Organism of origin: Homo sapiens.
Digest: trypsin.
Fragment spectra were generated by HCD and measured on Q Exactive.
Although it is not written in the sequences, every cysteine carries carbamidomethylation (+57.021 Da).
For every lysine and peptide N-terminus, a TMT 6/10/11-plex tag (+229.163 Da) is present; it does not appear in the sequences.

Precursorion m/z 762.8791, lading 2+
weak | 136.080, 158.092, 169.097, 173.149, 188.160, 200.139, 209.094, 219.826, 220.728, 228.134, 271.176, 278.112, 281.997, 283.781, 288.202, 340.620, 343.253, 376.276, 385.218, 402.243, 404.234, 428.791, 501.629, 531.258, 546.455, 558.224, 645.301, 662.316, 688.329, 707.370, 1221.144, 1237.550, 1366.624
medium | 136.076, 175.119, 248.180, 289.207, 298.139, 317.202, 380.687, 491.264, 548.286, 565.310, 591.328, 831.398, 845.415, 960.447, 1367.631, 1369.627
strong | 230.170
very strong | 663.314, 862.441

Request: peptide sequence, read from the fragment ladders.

Taking the precursor at m/z 762.8791 with its charge of 2+, we get a neutral mass of 1523.744 Da.

y series, read from the C-terminus, starting from water plus a proton (19.018):
y1 175.119: +156.101 = R
y2 288.202: +113.083 = L/I
y3 402.243: +114.041 = N
y4 565.310: +163.067 = Y
y(n) 862.441: +297.131 = a gap of unknown composition
Going from the last y ion to the whole peptide (MH+): 662.31 = a gap of unknown composition

For the b series, read from the N-terminus and start from a proton (1.007):
b1 317.202: +316.195 = S with the terminal +229.16
b2 404.234: +87.032 = S
b3 491.264: +87.030 = S
b4 548.286: +57.022 = G
b5 663.314: +115.028 = D
b7 831.398: +168.084 = possibly A + P
b8 960.447: +129.049 = E
b10 1237.550: +277.103 = possibly N + Y
Beyond the last b ion, up to the whole peptide (MH+, less water): 269.19 = possibly L/I + R

Reading, N- to C-terminus: SSSGD{168.084}EYNLR (unresolved stretches are given as masses). Read L as L or I.

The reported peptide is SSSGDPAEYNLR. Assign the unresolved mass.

- PA: calculated 168.090, observed 168.084
Whole peptide: calculated 1523.742 Da, measured 1523.744.

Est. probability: 99%
Explained peaks:
m/z 175.12: y1
m/z 288.20: y2
m/z 402.24: y3
m/z 565.31: y4
m/z 862.44: y7
m/z 317.20: b1
m/z 404.23: b2
m/z 491.26: b3
m/z 548.29: b4
m/z 663.31: b5
m/z 831.40: b7
m/z 960.45: b8
m/z 1237.55: b10
m/z 158.09: y1-NH3
m/z 271.18: y2-NH3
m/z 385.22: y3-NH3
m/z 845.42: y7-NH3
m/z 645.30: b5-H2O
m/z 289.21: a1
m/z 169.10: internal PA
m/z 200.14: internal NL-CO
m/z 228.13: internal NL
m/z 278.11: internal YN
m/z 298.14: internal PAE
m/z 688.33: internal PAEYNL
m/z 136.08: immonium Y
m/z 230.17: cleaved tag